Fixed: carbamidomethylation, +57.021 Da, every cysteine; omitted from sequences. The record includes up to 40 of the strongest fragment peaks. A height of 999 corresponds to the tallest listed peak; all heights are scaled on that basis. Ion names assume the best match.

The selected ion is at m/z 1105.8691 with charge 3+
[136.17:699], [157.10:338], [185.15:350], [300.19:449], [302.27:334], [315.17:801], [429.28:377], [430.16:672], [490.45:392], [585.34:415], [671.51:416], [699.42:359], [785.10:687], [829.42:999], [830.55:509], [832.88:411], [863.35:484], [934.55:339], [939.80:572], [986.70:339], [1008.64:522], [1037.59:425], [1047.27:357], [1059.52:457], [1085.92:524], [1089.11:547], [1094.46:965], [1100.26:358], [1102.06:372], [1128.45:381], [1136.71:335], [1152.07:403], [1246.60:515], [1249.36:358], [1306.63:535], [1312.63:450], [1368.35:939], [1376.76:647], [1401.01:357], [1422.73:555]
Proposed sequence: unassigned
Neutral mass: 3314.585 Da

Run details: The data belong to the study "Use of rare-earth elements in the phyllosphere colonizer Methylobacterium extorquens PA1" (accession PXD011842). organism=Methylorubrum extorquens PA1. Sample conditions: strain: PA1; material: bacterial cells. The digest was prepared with trypsin. MS instrument: Orbitrap Fusion | fragmentation: HCD. MS2 resolution: low (0.5 m/z tolerance).